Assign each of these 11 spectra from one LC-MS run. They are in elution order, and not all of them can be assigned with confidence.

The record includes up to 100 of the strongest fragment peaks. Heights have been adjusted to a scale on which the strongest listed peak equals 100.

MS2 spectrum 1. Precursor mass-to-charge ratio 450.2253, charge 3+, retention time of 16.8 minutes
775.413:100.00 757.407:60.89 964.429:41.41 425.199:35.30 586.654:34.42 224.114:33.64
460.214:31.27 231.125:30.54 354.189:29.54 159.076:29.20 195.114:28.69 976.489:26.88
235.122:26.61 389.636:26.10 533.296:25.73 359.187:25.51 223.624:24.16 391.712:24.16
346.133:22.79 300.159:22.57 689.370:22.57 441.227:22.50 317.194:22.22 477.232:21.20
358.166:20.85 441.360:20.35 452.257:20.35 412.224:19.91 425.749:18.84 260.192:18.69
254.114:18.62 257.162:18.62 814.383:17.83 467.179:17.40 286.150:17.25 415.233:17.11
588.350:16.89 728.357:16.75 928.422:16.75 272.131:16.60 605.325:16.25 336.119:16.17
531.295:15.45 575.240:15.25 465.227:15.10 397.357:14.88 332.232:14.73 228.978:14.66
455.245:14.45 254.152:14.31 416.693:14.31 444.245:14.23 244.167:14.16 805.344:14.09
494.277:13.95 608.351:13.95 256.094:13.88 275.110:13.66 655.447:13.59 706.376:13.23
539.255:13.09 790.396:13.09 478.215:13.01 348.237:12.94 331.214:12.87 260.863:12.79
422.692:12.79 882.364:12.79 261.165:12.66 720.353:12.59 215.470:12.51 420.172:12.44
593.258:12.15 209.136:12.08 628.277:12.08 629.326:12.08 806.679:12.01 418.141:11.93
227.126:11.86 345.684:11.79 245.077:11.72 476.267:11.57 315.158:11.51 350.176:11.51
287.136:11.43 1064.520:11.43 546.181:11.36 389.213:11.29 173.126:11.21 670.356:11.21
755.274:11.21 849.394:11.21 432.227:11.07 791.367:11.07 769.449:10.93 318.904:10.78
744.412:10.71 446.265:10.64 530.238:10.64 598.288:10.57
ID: SALIDEKDQDSK, 0.99
Mods: none
Matched intensity: 16%
Bond coverage: 7 of 11
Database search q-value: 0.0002
Organism: Rattus norvegicus
Annotated peaks:
159.076,b2+
244.167,a3+
254.152,b3-H2O+
416.693,y7-NH3++
425.199,y7++
477.232,y4+
539.255,y9++
575.240,y5-NH3+
593.258,b11-NH3++
720.353,y6+
757.407,b7+
849.394,y7+
964.429,y8+

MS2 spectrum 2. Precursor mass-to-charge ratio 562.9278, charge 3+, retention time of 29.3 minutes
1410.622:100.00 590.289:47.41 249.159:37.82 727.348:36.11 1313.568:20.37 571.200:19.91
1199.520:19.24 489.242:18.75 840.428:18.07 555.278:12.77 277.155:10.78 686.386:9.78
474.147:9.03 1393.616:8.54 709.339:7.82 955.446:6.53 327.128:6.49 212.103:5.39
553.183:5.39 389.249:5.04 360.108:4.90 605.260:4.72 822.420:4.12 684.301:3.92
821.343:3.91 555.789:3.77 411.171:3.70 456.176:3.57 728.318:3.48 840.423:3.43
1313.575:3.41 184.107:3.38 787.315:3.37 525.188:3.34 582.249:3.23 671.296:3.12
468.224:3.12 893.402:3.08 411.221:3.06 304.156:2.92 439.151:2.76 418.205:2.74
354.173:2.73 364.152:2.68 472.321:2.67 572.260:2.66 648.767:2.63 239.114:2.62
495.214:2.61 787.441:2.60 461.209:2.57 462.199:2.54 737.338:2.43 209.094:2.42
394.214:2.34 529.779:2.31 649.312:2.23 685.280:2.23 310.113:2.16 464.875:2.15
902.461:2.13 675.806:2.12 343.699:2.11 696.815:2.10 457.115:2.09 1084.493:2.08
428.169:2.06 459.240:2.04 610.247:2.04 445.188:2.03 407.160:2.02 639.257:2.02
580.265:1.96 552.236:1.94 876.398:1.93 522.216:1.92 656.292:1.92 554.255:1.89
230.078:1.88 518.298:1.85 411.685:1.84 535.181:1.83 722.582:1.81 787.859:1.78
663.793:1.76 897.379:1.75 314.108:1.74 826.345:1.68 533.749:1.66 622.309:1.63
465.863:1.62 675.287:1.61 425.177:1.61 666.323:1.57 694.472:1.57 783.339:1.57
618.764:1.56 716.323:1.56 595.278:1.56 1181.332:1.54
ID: LYPNDEDIHTANER, 0.99
Mods: none
Matched intensity: 64%
Bond coverage: 11 of 13
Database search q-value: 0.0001
Organism: Rattus norvegicus
Annotated peaks:
184.107,PN-CO internal
212.103,PN internal
230.078,ND internal
239.114,HT internal
249.159,a2+
277.155,b2+
304.156,y2+
327.128,PND internal
418.205,y3+
456.176,PNDE internal
474.147,NDED internal
489.242,y4+
533.749,y9-H2O++
571.200,PNDED internal
590.289,y5+
648.767,y11-NH3++
696.815,y12-H2O++
709.339,y6-H2O+
727.348,y6+
822.420,y7-H2O+
840.428,y7+
955.446,y8+
1084.493,y9+
1199.520,y10+
1313.575,y11+
1393.616,y12-NH3+
1410.622,y12+

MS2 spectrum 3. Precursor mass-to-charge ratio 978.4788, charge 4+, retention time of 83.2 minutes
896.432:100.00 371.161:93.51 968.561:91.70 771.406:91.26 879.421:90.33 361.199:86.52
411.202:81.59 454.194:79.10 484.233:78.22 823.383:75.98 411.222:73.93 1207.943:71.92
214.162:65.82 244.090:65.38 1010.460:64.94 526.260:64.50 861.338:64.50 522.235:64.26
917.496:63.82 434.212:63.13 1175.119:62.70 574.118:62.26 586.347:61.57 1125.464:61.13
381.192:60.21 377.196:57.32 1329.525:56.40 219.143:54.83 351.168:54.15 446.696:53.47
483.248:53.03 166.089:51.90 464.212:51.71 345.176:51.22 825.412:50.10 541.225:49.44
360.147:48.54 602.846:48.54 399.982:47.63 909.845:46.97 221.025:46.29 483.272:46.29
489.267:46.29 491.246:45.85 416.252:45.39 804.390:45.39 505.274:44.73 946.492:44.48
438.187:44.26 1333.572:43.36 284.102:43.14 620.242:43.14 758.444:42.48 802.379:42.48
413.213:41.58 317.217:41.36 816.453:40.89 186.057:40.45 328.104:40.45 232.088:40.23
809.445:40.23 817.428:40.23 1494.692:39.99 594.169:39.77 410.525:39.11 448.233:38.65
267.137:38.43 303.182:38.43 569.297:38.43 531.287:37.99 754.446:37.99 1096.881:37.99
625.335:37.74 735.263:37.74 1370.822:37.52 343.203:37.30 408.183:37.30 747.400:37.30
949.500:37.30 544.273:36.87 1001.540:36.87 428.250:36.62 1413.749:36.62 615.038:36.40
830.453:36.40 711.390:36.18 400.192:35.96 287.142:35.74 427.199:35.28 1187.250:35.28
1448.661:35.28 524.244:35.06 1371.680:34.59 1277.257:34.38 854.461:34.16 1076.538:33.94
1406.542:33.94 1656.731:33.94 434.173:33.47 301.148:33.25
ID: AVLSGPAGGVVGYSATTYHLEGGQPVIGFDMGGTSTDVSR, 0.60
Annotated peaks:
343.203,y3-H2O+
428.250,b5+
804.390,y8-H2O+
809.445,b10+
879.421,y9+
1010.460,y10+
1125.464,y11+

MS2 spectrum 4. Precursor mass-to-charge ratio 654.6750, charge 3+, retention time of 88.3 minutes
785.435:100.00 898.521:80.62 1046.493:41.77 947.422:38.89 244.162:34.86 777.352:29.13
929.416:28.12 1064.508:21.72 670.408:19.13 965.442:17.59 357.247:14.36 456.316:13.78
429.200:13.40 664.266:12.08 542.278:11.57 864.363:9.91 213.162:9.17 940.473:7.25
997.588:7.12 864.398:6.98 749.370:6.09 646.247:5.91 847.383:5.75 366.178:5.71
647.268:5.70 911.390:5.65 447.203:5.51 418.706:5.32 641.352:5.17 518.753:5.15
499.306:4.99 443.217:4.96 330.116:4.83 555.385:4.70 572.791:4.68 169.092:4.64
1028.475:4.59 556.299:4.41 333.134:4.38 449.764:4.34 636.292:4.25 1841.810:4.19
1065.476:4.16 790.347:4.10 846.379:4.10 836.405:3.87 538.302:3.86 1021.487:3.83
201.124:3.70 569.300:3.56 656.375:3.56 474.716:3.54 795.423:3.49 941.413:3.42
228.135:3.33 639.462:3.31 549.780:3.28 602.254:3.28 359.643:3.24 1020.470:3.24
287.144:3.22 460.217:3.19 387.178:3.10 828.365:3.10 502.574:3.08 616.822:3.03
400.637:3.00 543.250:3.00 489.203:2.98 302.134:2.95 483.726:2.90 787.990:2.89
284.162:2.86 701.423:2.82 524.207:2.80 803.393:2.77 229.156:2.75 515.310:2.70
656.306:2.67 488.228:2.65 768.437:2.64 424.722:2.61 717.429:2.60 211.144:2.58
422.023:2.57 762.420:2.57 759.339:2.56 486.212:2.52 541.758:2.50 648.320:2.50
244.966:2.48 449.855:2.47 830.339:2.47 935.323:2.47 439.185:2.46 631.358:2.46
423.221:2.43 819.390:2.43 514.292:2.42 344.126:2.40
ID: ESYHFLSTVIDDVVLPK, 0.99
Mods: none
Matched intensity: 58%
Bond coverage: 11 of 16
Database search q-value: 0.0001
Annotated peaks:
201.124,LS internal
211.144,LP internal
244.162,y2+
357.247,y3+
449.764,y8++
456.316,y4+
499.306,y9++
555.385,y5+
664.266,b5+
670.408,y6+
759.339,b6-H2O+
777.352,b6+
785.435,y7+
803.393,b14++
846.379,b7-H2O+
864.398,b7+
898.521,y8+
947.422,b8-H2O+
965.442,b8+
997.588,y9+
1046.493,b9-H2O+
1064.508,b9+

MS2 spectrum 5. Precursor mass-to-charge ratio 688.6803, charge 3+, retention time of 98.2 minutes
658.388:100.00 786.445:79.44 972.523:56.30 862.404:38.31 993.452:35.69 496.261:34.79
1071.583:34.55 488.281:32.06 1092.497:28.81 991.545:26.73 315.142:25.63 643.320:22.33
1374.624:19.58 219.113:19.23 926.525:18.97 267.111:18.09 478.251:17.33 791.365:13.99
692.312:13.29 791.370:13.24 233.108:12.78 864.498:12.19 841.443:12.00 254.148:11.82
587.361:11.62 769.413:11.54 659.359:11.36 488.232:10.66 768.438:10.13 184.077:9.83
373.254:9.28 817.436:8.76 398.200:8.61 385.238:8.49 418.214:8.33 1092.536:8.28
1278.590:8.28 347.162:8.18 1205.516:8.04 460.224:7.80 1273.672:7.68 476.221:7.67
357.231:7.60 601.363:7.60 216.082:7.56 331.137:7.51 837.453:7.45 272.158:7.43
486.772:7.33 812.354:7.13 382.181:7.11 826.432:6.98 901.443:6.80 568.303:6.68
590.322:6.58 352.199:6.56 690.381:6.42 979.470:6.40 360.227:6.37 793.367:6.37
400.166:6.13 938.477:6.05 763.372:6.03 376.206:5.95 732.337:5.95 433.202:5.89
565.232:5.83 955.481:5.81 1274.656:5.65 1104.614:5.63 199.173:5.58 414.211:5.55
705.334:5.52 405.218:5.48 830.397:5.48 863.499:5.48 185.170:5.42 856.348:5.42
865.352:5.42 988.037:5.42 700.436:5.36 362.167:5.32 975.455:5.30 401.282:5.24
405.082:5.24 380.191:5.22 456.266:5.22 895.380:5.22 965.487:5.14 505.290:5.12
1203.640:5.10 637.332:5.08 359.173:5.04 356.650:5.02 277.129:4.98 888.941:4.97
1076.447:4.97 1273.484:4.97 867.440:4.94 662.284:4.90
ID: YMGSGPVVAMVWQGLDVVR, 0.99
Mods: none
Matched intensity: 48%
Bond coverage: 10 of 18
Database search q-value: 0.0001
Organism: Rattus norvegicus
Annotated peaks:
254.148,GPV internal
267.111,a2+
315.142,WQ internal
373.254,y3+
414.211,VWQ internal
478.251,y8-NH3++
486.772,y8++
488.232,AMVW internal
488.281,y4+
601.363,y5+
637.332,y11++
658.388,y6+
692.312,b7+
768.438,y7-H2O+
769.413,y7-NH3+
786.445,y7+
791.370,b8+
862.404,b9+
955.481,y8-NH3+
972.523,y8+
975.455,b10-H2O+
993.452,b10+
1071.583,y9+
1092.536,b11+
1273.672,y11+
1278.590,b12+

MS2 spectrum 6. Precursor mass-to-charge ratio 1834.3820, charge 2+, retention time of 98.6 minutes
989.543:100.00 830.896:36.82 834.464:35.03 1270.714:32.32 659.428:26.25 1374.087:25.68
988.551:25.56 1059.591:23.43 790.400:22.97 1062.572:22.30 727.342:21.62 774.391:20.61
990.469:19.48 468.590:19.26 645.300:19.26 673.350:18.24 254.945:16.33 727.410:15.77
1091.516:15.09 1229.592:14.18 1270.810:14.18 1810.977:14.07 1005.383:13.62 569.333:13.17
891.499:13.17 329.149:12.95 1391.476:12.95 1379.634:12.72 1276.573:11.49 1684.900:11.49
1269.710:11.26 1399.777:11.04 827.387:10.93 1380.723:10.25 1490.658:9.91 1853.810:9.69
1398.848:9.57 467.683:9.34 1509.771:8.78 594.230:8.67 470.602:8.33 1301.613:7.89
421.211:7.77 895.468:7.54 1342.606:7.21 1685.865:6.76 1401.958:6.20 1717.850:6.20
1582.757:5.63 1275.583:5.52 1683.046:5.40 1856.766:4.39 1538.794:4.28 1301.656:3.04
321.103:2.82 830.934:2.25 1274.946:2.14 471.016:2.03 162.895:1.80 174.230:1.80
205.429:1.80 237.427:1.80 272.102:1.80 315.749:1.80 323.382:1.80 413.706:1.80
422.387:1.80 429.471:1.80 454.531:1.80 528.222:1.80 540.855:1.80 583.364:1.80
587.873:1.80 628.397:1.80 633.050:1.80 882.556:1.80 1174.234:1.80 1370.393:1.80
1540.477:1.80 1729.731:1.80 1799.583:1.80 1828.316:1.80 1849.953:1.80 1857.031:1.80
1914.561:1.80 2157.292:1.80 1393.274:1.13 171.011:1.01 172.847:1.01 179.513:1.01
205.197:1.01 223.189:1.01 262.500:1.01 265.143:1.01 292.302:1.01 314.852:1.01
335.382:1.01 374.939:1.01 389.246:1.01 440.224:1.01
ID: NTIFTNVAETSDGGVYWEGIDEPLAPGVTITSWK, 0.60
Annotated peaks:
790.400,b7+
834.464,y7+
891.499,y8+
988.551,y9+
990.469,b9+
1059.591,y10+
1091.516,b10+
1269.710,y12+
1275.583,b12-H2O+
1276.573,b12-NH3+
1380.723,y13-H2O+
1717.850,y32-H2O++

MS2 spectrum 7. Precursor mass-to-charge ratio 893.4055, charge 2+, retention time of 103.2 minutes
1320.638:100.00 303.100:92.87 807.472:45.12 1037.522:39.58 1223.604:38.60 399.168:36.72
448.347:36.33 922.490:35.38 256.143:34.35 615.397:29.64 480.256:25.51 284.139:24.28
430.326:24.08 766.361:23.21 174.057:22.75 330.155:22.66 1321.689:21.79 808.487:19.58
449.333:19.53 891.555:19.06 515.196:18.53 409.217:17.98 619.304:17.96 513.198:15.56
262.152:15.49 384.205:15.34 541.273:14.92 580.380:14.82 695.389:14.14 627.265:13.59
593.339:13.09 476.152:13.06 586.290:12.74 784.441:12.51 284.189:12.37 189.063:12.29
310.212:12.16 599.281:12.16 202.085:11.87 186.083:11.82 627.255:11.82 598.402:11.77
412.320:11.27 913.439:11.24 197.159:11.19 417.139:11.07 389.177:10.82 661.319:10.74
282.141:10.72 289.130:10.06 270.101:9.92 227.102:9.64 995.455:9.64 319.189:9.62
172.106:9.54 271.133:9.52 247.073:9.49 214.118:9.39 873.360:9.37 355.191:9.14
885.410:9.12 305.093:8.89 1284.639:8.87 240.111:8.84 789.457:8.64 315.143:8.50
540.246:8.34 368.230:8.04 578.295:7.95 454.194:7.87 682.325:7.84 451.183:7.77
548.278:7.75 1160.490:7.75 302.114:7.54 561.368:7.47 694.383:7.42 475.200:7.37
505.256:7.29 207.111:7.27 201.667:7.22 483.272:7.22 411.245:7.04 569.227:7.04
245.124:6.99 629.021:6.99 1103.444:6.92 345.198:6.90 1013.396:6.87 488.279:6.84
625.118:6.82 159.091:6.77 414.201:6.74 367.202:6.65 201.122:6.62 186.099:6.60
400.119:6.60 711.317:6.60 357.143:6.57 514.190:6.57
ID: [Acetyl]-MEYPWDDLTLAFSR, 0.99
Mods: acetylation on the N-terminus
Matched intensity: 35%
Bond coverage: 12 of 13
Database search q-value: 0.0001
Organism: Rattus norvegicus
Annotated peaks:
159.091,immonium W
174.057,b1+
245.124,y2-NH3+
262.152,y2+
303.100,b2+
399.168,PWD internal
409.217,y3+
417.139,WDD internal
480.256,y4+
514.190,PWDD internal
593.339,y5+
694.383,y6+
789.457,y7-H2O+
807.472,y7+
922.490,y8+
1037.522,y9+
1223.604,y10+
1320.638,y11+

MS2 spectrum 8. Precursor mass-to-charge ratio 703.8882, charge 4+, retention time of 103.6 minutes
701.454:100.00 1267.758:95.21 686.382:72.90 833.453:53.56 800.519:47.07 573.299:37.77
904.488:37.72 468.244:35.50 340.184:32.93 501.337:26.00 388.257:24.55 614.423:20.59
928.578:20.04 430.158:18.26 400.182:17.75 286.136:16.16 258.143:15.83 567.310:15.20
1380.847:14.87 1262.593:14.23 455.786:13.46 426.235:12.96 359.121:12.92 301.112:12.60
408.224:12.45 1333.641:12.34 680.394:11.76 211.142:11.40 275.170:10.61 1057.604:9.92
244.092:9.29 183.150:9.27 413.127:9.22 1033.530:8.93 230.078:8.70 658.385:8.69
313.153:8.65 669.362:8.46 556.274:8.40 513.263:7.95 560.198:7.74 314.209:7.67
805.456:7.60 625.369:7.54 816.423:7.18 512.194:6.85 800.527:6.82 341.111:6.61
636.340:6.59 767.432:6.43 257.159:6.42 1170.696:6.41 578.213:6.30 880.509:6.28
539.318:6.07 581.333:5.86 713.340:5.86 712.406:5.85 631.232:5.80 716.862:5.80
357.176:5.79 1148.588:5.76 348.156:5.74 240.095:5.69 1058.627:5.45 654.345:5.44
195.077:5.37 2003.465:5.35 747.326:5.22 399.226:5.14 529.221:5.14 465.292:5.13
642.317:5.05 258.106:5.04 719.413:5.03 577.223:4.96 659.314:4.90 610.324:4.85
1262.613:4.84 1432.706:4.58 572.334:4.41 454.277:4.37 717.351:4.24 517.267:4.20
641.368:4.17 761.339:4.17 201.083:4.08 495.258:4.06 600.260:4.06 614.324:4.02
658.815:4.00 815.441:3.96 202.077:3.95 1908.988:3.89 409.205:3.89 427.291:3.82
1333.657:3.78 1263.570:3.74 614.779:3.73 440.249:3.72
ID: NPTLFIFAENDAVIPLEQVSILIQK, 0.99
Mods: none
Matched intensity: 74%
Bond coverage: 19 of 24
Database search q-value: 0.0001
Organism: Rattus norvegicus
Annotated peaks:
183.150,IP-CO internal
195.077,b2-NH3+
211.142,IP internal
230.078,ND internal
240.095,EQ-H2O internal
244.092,EN internal
257.159,y2-H2O+
258.106,EQ internal
258.143,y2-NH3+
275.170,y2+
301.112,NDA internal
313.153,b3+
314.209,SIL internal
340.184,PLE internal
341.111,END-H2O internal
348.156,FAE internal
357.176,EQV internal
359.121,END internal
388.257,y3+
399.226,DAVI internal
400.182,NDAV internal
408.224,b4-H2O+
409.205,b4-NH3+
426.235,b4+
427.291,SILI internal
430.158,AEND internal
455.786,y8-H2O++
468.244,PLEQ internal
501.337,y4+
556.274,b5-NH3+
567.310,PLEQV internal
573.299,b5+
614.423,y5+
625.369,y11-H2O++
654.345,PLEQVS internal
669.362,b6-NH3+
686.382,b6+
701.454,y6+
719.413,PTLFIF internal
800.527,y7+
805.456,a7+
815.441,b7-H2O+
816.423,b7-NH3+
833.453,b7+
904.488,b8+
928.578,y8+
1033.530,b9+
1170.696,y10+
1262.613,b11+
1267.758,y11+
1333.641,b12+
1380.847,y12+
1432.706,b13+

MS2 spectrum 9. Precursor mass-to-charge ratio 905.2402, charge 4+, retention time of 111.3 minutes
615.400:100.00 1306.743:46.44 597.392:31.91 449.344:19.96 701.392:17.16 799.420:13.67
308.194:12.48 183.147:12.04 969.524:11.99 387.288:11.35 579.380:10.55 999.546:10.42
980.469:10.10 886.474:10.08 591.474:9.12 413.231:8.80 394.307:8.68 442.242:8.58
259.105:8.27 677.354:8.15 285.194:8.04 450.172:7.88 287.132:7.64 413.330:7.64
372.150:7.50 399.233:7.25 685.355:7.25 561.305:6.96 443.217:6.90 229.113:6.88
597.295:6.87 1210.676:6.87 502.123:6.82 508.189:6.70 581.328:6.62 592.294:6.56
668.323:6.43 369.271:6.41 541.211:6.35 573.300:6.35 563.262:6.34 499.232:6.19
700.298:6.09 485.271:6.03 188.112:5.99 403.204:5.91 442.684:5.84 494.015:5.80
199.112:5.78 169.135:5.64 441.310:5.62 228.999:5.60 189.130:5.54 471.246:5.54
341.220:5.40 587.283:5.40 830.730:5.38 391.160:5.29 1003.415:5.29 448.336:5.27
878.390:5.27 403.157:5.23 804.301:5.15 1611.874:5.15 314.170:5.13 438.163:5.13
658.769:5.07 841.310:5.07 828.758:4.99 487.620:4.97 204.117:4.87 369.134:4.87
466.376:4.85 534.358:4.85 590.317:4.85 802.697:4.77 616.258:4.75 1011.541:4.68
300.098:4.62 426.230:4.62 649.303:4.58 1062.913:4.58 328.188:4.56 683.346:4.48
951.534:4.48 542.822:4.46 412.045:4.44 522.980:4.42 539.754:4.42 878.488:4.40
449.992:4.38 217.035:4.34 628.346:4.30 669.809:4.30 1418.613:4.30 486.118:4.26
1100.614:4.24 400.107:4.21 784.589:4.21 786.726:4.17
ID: AGTATGQIVAVIGAVVDVQFDEGLPPILNALEVQGR, 0.60
Annotated peaks:
442.242,y4-NH3+
587.283,b7+
683.346,b8-NH3+
701.392,y6+
799.420,b9+
886.474,y8+
951.534,b11-H2O+
969.524,b11+
999.546,y9+
1210.676,b14+
1306.743,y12+

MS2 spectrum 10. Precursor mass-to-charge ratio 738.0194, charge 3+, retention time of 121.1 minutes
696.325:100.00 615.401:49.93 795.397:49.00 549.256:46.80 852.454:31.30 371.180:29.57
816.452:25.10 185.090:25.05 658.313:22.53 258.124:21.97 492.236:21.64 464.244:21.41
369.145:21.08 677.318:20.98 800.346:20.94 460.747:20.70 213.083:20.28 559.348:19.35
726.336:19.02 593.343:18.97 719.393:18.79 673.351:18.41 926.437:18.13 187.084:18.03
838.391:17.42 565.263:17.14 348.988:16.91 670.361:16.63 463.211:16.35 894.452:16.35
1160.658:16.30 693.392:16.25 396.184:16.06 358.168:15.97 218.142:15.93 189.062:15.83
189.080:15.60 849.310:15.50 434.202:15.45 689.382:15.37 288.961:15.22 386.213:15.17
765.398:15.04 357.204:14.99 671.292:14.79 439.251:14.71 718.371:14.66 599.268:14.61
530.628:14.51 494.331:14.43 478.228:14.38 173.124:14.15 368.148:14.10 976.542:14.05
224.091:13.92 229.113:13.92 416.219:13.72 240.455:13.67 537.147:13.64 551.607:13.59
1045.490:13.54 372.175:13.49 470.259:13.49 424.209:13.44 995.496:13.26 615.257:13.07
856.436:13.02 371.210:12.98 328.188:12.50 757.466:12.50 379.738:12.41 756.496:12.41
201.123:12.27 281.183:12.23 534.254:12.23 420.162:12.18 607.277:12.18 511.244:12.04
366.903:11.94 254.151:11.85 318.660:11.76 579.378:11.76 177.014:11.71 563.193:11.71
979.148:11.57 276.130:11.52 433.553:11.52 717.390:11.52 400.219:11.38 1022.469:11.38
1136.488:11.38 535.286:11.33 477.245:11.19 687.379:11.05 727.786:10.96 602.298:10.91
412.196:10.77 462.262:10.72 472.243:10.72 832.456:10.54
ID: AWITNSWEASATVVFASTDR, 0.90
Mods: none
Matched intensity: 17%
Bond coverage: 9 of 19
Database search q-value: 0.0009
Organism: Rattus norvegicus
Annotated peaks:
258.124,b2+
371.210,b3+
472.243,b4+
478.228,y4+
549.256,y5+
696.325,y6+
795.397,y7+
894.452,y8+
995.496,y9+

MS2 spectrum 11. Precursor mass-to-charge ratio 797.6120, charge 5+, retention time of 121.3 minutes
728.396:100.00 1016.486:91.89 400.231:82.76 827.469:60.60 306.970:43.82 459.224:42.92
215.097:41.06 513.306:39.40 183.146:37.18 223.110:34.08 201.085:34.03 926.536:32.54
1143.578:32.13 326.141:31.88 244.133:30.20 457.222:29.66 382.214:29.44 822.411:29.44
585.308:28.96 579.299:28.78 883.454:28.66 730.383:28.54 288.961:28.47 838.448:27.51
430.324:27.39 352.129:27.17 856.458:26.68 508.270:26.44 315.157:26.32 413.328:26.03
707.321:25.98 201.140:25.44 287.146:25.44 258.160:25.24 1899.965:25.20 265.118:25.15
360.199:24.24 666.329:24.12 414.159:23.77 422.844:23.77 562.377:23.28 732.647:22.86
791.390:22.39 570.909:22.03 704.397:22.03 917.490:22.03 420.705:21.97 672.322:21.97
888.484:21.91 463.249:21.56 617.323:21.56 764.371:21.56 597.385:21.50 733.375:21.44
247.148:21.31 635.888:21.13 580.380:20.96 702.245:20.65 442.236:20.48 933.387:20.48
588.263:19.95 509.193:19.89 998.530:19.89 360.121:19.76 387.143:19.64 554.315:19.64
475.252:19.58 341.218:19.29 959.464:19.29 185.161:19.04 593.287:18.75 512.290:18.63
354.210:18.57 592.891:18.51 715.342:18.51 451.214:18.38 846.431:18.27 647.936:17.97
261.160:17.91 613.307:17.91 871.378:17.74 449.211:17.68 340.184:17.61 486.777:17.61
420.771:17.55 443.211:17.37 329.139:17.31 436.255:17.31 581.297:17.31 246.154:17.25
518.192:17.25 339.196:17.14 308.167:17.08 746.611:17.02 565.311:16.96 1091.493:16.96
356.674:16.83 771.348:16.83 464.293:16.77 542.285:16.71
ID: RHDGLPGLAVQWGAIGDVGIILEAMGTNDTVVGGTLPQR, 0.90
Mods: none
Matched intensity: 20%
Bond coverage: 11 of 38
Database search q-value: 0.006
Organism: Rattus norvegicus
Annotated peaks:
382.214,b11+++
400.231,y3+
463.249,b13+++
513.306,y4+
579.299,b5+
728.396,y7+
733.375,b7+
764.371,y15-H2O++
827.469,y8+
917.490,b9+
926.536,y9+
998.530,b20-NH3++
1899.965,b19+

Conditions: organism=Rattus norvegicus. The study asks how donor age affects liver graft quality during normothermic ex vivo machine perfusion. Livers from 3- and 12-month-old rats were either perfused for 6 hours at 37 °C or kept in static cold storage as reference (6 per group). Liver tissue and bile after perfusion were analysed by label-free proteomics. Conditions of this sample: strain: Sprague-Dawley; material: liver tissue. Digested with trypsin. Tandem mass spectra were obtained on impact II.